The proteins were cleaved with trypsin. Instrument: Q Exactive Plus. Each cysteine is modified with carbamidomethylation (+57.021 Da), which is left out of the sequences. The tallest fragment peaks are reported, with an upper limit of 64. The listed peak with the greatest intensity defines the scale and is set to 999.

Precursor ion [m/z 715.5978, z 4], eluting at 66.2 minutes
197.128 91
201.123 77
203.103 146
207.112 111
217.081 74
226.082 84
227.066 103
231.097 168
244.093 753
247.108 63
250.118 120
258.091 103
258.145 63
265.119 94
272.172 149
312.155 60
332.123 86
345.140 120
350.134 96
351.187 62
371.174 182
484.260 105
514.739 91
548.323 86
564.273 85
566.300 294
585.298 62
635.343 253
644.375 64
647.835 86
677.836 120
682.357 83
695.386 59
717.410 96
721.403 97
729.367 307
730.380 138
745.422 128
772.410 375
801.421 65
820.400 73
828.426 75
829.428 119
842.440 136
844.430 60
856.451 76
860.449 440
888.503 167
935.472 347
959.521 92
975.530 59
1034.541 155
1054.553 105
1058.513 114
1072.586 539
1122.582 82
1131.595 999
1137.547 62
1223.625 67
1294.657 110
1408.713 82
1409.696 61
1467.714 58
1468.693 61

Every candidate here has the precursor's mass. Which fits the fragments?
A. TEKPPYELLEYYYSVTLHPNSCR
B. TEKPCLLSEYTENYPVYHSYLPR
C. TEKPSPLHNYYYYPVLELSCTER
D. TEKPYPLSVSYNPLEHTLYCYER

Chosen: B (TEKPCLLSEYTENYPVYHSYLPR). A count of matched b and y ions gives 1 for A, 16 for B, 1 for C and 1 for D.

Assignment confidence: very strong, 99%
Peak assignments:
- PV internal, 197.128
- LS internal, 201.123
- a(2), 203.103
- SE internal, 217.081
- EN-18 internal, 226.082
- b(2), 231.097
- EN internal, 244.093
- YT-18 internal, 247.108
- PC internal, 258.091
- y(6)(3+), 258.145
- YT internal, 265.119
- y(2), 272.172
- TEN internal, 345.140
- PCL internal, 371.174
- PCLL internal, 484.260
- y(4), 548.323
- y(9)(2+), 566.300
- y(5), 635.343
- y(10)(2+), 647.835
- b(6), 729.367
- y(6), 772.410
- b(7), 842.440
- y(7), 935.472
- y(8), 1034.541
- b(9), 1058.513
- y(9), 1131.595
- y(10), 1294.657
- y(11), 1408.713